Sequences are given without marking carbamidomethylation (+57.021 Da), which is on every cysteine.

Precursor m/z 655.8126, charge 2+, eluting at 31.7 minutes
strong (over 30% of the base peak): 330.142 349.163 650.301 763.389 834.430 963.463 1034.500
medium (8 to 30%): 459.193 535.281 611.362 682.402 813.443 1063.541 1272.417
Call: EFAEAIDSVSDK
Confidence: 99%
Calculated mass: 1309.6038 Da
Bonds covered: 6 of 11
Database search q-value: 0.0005
Order not fixed by the main ion series: E1-F2, S8-K12
Fragment matches:
- y5, 535.281
- y6, 650.301
- y7, 763.389
- y8, 834.430
- y9, 963.463
- y10, 1034.500
- b3-H2O, 330.142
- b4-H2O, 459.193

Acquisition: In terms of species, the sample is from Arabidopsis thaliana. Sample details: strain: Col-0; time: 2.5 weeks growth; medium: soil, 16 hour photoperiod. The proteins were cleaved with trypsin. The instrument in this experiment was Q Exactive.